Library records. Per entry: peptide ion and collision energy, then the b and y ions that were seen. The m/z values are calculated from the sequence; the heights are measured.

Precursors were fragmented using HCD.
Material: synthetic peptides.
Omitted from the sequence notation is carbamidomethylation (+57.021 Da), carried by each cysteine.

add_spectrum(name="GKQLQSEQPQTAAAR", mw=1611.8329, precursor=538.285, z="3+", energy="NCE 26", peaks=[(175.119,1,"y1"),(186.124,7,"b2"),(245.143,1,"y5^2"),(246.156,3,"y2"),(314.182,4,"b3"),(317.193,8,"y3"),(357.698,100,"y7^2"),(386.203,9,"b7^2"),(388.230,15,"y4"),(421.728,4,"y8^2"),(427.266,10,"b4"),(450.233,13,"b8^2"),(489.278,36,"y5"),(498.759,3,"b9^2"),(529.765,4,"y10^2"),(555.325,16,"b5"),(562.788,3,"b10^2"),(593.794,3,"y11^2"),(613.312,3,"b11^2"),(617.337,8,"y6"),(642.357,3,"b6"),(714.389,56,"y7"),(771.400,11,"b7"),(842.448,3,"y8"),(899.458,24,"b8")])

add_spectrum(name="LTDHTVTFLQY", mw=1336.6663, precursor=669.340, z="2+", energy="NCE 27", peaks=[(182.081,21,"y1"),(310.140,33,"y2"),(423.224,7,"y3"),(458.232,17,"b8^2"),(467.225,2,"b4"),(514.774,22,"b9^2"),(568.273,7,"b5"),(570.292,3,"y4"),(578.803,13,"b10^2"),(667.341,20,"b6"),(671.340,2,"y5"),(768.389,26,"b7"),(915.457,100,"b8"),(1028.541,81,"b9"),(1156.600,20,"b10")])

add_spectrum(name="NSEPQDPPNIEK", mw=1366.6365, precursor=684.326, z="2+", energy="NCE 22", peaks=[(147.113,2,"y1"),(202.082,29,"b2"),(276.155,5,"y2"),(331.125,27,"b3"),(389.239,2,"y3"),(519.267,100,"y9^2"),(556.236,2,"b5"),(583.788,10,"y10^2"),(600.335,2,"y5"),(627.304,2,"y11^2"),(671.263,19,"b6"),(697.388,57,"y6"),(812.415,8,"y7"),(940.473,3,"y8"),(1037.526,86,"y9"),(1092.496,4,"b10"),(1166.569,4,"y10"),(1221.538,2,"b11")])

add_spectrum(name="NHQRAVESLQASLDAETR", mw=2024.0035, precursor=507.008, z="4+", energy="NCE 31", peaks=[(175.119,16,"y1"),(252.109,9,"b2"),(276.167,29,"y2"),(352.682,1,"y6^2"),(353.691,7,"b6^2"),(405.209,17,"y3"),(412.214,1,"b11^3"),(418.212,12,"b7^2"),(461.728,63,"b8^2"),(476.246,50,"y4"),(518.270,25,"b9^2"),(582.299,55,"b10^2"),(591.273,100,"y5"),(617.818,25,"b11^2"),(661.334,7,"b12^2"),(704.357,28,"y6"),(706.374,8,"b6"),(791.389,20,"y7"),(835.417,8,"b7"),(862.427,13,"y8"),(922.449,8,"b8"),(1035.533,15,"b9")])

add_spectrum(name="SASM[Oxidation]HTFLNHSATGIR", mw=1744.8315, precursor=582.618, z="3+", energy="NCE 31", peaks=[(159.076,22,"b2"),(175.119,15,"y1"),(246.108,8,"b3"),(345.224,5,"y3"),(371.204,29,"y7^2"),(393.144,1,"b4"),(428.225,8,"y8^2"),(446.272,18,"y4"),(484.767,7,"y9^2"),(517.309,58,"y5"),(558.301,13,"y10^2"),(571.756,9,"b10^2"),(604.341,100,"y6"),(608.825,27,"y11^2"),(615.272,9,"b11^2"),(631.250,6,"b6"),(677.355,34,"y12^2"),(729.825,2,"b14^2"),(741.400,23,"y7"),(750.872,3,"y13^2"),(778.319,9,"b7"),(786.367,5,"b15^2"),(794.388,10,"y14^2"),(855.443,16,"y8"),(891.403,7,"b8"),(968.527,8,"y9"),(1005.446,18,"b9"),(1115.596,8,"y10"),(1216.643,6,"y11")])

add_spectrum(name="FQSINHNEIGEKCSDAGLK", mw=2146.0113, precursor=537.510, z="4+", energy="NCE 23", peaks=[(276.134,18,"b2"),(375.676,1,"y7^2"),(388.255,4,"y4"),(532.756,4,"y10^2"),(557.930,4,"y15^3"),(587.262,1,"b15^3"),(589.298,4,"y11^2"),(590.314,1,"y6"),(595.625,4,"y16^3"),(624.635,100,"y17^3"),(653.819,1,"y12^2"),(667.322,10,"y18^3"),(667.643,10,"b18^3"),(710.840,3,"y13^2"),(750.345,1,"y7"),(836.391,1,"y15^2")])

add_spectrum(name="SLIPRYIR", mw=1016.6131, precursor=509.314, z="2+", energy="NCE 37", peaks=[(175.119,76,"y1"),(201.123,100,"b2"),(288.203,4,"y2"),(314.207,4,"b3"),(352.714,40,"y5^2"),(409.256,16,"y6^2"),(451.266,15,"y3"),(465.798,7,"y7^2"),(567.361,11,"b5"),(704.420,31,"y5"),(730.425,15,"b6"),(817.504,5,"y6"),(843.509,13,"b7")])

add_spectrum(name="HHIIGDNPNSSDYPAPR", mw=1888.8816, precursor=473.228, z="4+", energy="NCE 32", peaks=[(175.119,9,"y1"),(220.634,28,"y4^2"),(251.150,4,"b4^2"),(272.172,20,"y2"),(275.125,22,"b2"),(302.166,2,"y5^2"),(337.174,5,"b6^2"),(343.209,16,"y3"),(362.509,2,"b10^3"),(388.209,18,"b3"),(394.196,15,"b7^2"),(440.262,100,"y4"),(442.722,3,"b8^2"),(499.744,3,"b9^2"),(501.293,11,"b4"),(543.260,4,"b10^2"),(552.259,1,"y10^2"),(558.315,3,"b5"),(603.325,20,"y5"),(644.289,2,"b12^2"),(673.342,10,"b6"),(718.352,8,"y6"),(787.385,27,"b7"),(805.384,5,"y7"),(892.416,5,"y8"),(998.480,2,"b9")])

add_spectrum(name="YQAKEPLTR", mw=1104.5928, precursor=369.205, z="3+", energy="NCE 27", peaks=[(175.119,16,"y1"),(243.655,27,"y4^2"),(276.167,32,"y2"),(292.129,14,"b2"),(363.166,6,"b3"),(372.224,9,"y6^2"),(389.251,17,"y3"),(407.743,17,"y7^2"),(471.772,7,"y8^2"),(486.303,100,"y4"),(615.346,38,"y5"),(620.304,5,"b5"),(743.441,9,"y6")])

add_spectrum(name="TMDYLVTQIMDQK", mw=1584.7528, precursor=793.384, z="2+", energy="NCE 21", peaks=[(147.113,7,"y1"),(233.095,18,"b2"),(275.171,13,"y2"),(348.122,30,"b3"),(390.198,45,"y3"),(511.186,21,"b4"),(521.239,32,"y4"),(619.826,2,"y10^2"),(624.270,32,"b5"),(634.323,20,"y5"),(677.340,5,"y11^2"),(723.338,36,"b6"),(762.381,25,"y6"),(824.386,10,"b7"),(863.429,100,"y7"),(952.444,11,"b8"),(962.498,86,"y8"),(1065.529,24,"b9"),(1075.582,40,"y9"),(1196.569,13,"b10"),(1238.645,18,"y10"),(1311.596,5,"b11"),(1353.672,30,"y11")])

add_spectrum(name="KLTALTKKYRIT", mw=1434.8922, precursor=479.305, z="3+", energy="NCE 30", peaks=[(120.066,14,"y1"),(242.186,7,"b2"),(340.708,11,"y5^2"),(389.251,5,"y3"),(404.756,9,"y6^2"),(414.271,2,"b4"),(442.800,3,"b8^2"),(455.279,13,"y7^2"),(511.821,12,"y8^2"),(527.355,3,"b5"),(547.340,17,"y9^2"),(552.314,42,"y4"),(597.864,98,"y10^2"),(628.403,3,"b6"),(654.406,100,"y11^2"),(680.409,40,"y5"),(756.498,3,"b7"),(808.504,13,"y6"),(909.552,10,"y7"),(1022.636,2,"y8"),(1093.673,1,"y9")])

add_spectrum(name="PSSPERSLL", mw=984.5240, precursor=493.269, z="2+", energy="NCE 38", peaks=[(132.102,6,"y1"),(185.092,21,"b2"),(272.124,3,"b3"),(327.664,2,"b6^2"),(357.711,7,"y6^2"),(371.180,1,"b7^2"),(488.319,12,"y4"),(617.362,7,"y5"),(714.414,57,"y6"),(741.353,1,"b7"),(801.446,52,"y7"),(854.437,1,"b8"),(888.479,100,"y8")])